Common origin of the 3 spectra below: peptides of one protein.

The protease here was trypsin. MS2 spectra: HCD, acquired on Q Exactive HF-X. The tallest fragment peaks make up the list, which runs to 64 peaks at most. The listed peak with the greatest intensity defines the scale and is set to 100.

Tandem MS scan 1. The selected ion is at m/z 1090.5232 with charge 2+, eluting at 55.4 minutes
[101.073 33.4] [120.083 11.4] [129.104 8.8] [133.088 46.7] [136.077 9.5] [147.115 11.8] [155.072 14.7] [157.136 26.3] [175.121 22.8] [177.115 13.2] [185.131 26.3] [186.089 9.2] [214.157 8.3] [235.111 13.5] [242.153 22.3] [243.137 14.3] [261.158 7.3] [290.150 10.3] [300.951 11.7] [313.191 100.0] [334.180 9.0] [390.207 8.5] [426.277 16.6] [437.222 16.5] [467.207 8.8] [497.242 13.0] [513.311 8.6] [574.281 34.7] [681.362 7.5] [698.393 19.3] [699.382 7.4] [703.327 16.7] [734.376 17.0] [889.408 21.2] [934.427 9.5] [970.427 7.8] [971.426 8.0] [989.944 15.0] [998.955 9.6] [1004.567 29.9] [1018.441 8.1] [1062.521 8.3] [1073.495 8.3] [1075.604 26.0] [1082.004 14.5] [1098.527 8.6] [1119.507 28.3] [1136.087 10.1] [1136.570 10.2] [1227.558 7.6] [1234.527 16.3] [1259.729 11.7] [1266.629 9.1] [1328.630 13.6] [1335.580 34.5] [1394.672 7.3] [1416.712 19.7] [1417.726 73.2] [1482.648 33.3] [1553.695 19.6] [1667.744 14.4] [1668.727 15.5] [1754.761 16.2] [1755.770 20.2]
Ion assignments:
immonium Q 101.073
immonium F 120.083
a2 157.136
y1 175.121
b2 185.131
internal NA 186.089
internal IQ-CO 214.157
internal IQ 242.153
y2 290.150
b3 313.191
b4 426.277
y3 437.222
b5 513.311
y4 574.281
b7-NH3 681.362
b7 698.393
y5 703.327
y6 889.408
y15(2+) 934.427
y16-NH3(2+) 989.944
precursor-NH3(2+) 1082.004
y8 1119.507
y9 1234.527
y10 1335.580
y11 1482.648
y12 1553.695
y13 1667.744
y14 1754.761
y14+i 1755.770
Hits:
- AIQLSNAFTDTEWEHFDR, 0.99

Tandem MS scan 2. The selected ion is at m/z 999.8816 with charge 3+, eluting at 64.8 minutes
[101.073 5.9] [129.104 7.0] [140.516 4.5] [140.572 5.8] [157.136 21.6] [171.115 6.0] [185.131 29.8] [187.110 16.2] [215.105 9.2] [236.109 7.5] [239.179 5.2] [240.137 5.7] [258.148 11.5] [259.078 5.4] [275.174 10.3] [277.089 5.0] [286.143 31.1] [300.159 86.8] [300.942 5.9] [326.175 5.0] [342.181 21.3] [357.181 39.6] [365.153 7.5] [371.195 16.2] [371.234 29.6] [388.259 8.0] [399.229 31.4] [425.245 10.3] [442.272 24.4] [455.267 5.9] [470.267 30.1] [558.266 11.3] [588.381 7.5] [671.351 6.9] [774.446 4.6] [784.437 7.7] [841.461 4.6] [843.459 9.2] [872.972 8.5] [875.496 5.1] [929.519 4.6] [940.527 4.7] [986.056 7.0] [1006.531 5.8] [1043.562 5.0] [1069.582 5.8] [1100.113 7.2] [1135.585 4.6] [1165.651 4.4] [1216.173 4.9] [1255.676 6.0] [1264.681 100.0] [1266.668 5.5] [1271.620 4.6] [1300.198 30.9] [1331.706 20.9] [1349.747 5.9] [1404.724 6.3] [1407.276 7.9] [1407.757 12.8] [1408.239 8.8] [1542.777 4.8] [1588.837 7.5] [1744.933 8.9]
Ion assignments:
immonium Q 101.073
y1-H2O 129.104
a2 157.136
internal VA 171.115
b2 185.131
internal DV-CO 187.110
internal DV 215.105
y2-NH3 258.148
y2 275.174
internal ADV 286.143
b3 300.159
internal PVE 326.175
internal ADVA 357.181
y3-NH3 371.234
y3 388.259
b4 399.229
a5 442.272
b5 470.267
internal PTMLD 558.266
y5 588.381
internal PTMLDL 671.351
y7 774.446
y16(2+) 872.972
y8 875.496
y17(2+) 929.519
y18(2+) 986.056
y9 1006.531
y19(2+) 1043.562
y20(2+) 1100.113
y10 1135.585
y21(2+) 1165.651
y22(2+) 1216.173
y23-H2O(2+) 1255.676
y23(2+) 1264.681
y24(2+) 1300.198
y12 1331.706
y25(2+) 1349.747
y26(2+) 1407.276
y14 1588.837
y16 1744.933
Hits:
- LADVAPTMLDLLGVEKPVEMTGESLIQK, 0.99

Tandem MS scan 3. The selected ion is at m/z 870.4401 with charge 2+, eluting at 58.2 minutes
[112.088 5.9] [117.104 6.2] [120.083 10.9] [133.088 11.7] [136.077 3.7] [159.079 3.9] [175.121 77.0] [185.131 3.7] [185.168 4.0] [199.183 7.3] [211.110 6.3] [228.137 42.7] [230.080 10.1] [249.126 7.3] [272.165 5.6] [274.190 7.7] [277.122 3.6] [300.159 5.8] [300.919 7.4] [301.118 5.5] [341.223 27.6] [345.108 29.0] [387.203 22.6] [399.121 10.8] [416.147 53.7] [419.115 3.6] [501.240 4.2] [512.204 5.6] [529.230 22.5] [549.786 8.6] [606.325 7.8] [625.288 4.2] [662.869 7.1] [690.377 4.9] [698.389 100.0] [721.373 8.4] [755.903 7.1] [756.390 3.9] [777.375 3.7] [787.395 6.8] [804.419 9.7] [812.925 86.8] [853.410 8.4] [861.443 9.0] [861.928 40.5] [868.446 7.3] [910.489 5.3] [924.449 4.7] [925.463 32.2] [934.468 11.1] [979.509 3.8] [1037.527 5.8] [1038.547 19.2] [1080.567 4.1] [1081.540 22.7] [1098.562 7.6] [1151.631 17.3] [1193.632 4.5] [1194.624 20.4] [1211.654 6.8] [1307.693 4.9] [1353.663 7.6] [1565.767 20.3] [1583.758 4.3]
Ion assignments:
immonium R-NH3 112.088
immonium F 120.083
y1 175.121
internal AI 185.131
b2 230.080
internal DAI 300.159
internal NDA 301.118
b3 345.108
y3 387.203
b4-NH3 399.121
b4 416.147
a5 501.240
b5-NH3 512.204
b5 529.230
y8(2+) 549.786
y9(2+) 606.325
b6-NH3 625.288
y10(2+) 662.869
y5 690.377
y11(2+) 698.389
y12(2+) 755.903
y6-NH3 787.395
y6 804.419
y13(2+) 812.925
precursor-NH3(2+) 861.928
y7-NH3 934.468
y8-NH3 1081.540
y8 1098.562
y9-H2O 1193.632
y9-NH3 1194.624
y9 1211.654
b11 1353.663
b13 1565.767
Hits:
- DNDAIIFFNFRPDR, 0.99

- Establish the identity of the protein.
  2,3-bisphosphoglycerate-independent phosphoglycerate mutase (gpmI, A0AAW9K1F3, Carnobacterium maltaromaticum).

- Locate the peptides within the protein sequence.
  DNDAIIFFNFRPDR (250-263), AIQLSNAFTDTEWEHFDR (264-281), LADVAPTMLDLLGVEKPVEMTGESLIQK (482-509).

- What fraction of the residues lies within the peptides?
  Coverage = 60/509 residues = 12%.